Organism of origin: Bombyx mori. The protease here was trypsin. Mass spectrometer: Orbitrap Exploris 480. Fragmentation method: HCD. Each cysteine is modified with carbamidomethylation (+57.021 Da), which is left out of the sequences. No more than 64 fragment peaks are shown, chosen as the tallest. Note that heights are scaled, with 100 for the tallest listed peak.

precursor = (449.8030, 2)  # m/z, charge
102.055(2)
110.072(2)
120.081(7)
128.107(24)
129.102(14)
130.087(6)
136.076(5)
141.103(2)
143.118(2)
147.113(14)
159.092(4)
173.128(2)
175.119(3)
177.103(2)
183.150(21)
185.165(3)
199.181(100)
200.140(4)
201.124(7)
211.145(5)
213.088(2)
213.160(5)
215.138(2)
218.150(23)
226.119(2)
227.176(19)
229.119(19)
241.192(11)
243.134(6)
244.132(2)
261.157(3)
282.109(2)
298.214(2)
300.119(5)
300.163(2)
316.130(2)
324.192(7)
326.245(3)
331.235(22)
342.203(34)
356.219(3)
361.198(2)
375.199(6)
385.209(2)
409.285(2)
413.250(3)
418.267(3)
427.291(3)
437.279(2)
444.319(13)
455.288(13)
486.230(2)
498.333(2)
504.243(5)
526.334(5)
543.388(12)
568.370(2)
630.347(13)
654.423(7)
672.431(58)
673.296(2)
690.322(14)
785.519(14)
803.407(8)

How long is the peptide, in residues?
Length: 8 residues.

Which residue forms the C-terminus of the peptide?
Lysine [K].

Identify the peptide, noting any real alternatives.
LIEVLLAK - 0.99

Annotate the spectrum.
147.113 -> y1, 218.150 -> y2, 331.235 -> y3, 444.319 -> y4, 543.388 -> y5, 672.431 -> y6, 785.519 -> y7, 227.176 -> b2, 356.219 -> b3, 455.288 -> b4, 568.370 -> b5, 129.102 -> y1-18, 130.087 -> y1-17, 200.140 -> y2-18, 201.124 -> y2-17, 427.291 -> y4-17, 654.423 -> y6-18, 437.279 -> b4-18, 199.181 -> a2, 185.165 -> internal VL-28, 213.160 -> internal VL, 215.138 -> internal IE-28, 229.119 -> internal EV, 243.134 -> internal IE, 298.214 -> internal LLA, 324.192 -> internal IEV-18, 326.245 -> internal VLL, 342.203 -> internal IEV, 102.055 -> immonium E

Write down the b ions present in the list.
b2, b3, b4 and b5.